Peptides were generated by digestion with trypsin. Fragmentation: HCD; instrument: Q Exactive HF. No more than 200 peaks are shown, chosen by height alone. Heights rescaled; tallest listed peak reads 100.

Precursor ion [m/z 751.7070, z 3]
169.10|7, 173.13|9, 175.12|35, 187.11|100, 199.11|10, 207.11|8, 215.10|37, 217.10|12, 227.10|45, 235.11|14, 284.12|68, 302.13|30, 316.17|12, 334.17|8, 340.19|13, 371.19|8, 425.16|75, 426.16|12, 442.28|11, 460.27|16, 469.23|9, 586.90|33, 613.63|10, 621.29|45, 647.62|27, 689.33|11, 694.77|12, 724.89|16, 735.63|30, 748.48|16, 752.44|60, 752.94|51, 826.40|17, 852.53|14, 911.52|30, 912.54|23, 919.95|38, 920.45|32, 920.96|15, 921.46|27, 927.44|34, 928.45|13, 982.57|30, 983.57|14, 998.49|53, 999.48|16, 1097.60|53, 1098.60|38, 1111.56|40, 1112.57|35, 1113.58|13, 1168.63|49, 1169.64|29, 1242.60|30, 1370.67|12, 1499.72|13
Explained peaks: a2 187.11, b3-H2O 284.12, y8 998.49, int PE 227.10, y9 1111.56, y15^2 919.95, b2 215.10, y1 175.12, y9 isotope 1112.57, y7 927.44, y15^2 isotope 920.45, b3 302.13, y10 1242.60, y15^2 3rd isotope 921.46, y6 826.40, y3 460.27, y15^2 2nd isotope 920.96, y12 1499.72, y7 isotope 928.45, int LPE 340.19, y9 2nd isotope 1113.58, y11 1370.67, y5 689.33, int PE-CO 199.11, int PEIE 469.23, int IEQ 371.19
Proposed sequence: DVSLPEIEQMLATHNDWVR (confidence 0.99)
Theoretical neutral mass: 2252.0896 Da; Precursor error: +4.3 ppm; Bonds covered: 13 of 18